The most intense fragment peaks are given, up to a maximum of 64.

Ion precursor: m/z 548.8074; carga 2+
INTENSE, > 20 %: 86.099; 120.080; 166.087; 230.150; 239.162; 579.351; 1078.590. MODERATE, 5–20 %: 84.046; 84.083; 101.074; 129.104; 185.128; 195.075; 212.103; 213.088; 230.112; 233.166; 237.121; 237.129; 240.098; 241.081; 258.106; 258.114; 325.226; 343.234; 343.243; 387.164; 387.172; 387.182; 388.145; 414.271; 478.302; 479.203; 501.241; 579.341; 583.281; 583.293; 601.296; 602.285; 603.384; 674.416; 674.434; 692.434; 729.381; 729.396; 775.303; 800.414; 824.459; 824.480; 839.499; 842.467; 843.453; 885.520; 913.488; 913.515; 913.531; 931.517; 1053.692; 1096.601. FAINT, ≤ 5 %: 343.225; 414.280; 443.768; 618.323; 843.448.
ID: QEFLTKLAF
Posterior probability: 99%
Modifications: none
Precursor mass error: +3.5 ppm
Share of listed intensity explained: 43%
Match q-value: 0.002
From protein: Centromere protein F (CENPF, P49454)
Protein positions: 1083-1091
Species: Homo sapiens
Precursor neutral mass: 1095.600 Da
Order not fixed by the main ion series: Q1-E2, K6-L7
Explained peaks: 86.099 = immonium L/I, 120.080 = immonium F, 166.087 = y(1), 230.112 = a(2), 237.121 = y(2), 240.098 = b(2)-H2O, 241.081 = b(2)-NH3, 258.106 = b(2), 343.234 = internal LTK, 387.164 = b(3)-H2O, 388.145 = b(3)-NH3, 414.271 = internal TKLA, 478.302 = y(4), 501.241 = b(4)-NH3, 579.351 = y(5), 601.296 = b(5)-H2O, 602.285 = b(5)-NH3, 674.416 = y(6)-H2O, 692.434 = y(6), 729.396 = b(6)-H2O, 839.499 = y(7), 842.467 = b(7)-H2O, 843.453 = b(7)-NH3, 913.515 = b(8)-H2O, 931.517 = b(8), 1096.601 = p

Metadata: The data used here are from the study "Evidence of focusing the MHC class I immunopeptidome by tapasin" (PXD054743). The sample was obtained from Homo sapiens. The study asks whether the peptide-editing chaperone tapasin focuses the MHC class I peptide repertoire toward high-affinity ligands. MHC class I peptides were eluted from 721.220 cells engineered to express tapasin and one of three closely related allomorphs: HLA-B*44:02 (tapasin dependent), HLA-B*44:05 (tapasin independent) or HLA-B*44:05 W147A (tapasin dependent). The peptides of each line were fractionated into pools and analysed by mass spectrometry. Experimental condition: strain: LCL 721.220; material: B-lymphoblast cell line; genotype: HLA-B*44:02 with tapasin; extract: MHC class I immunoaffinity purified peptides, acid eluted; fraction: 1. The peptides went into the measurement without being digested by a protease. Measured on TripleTOF 5600.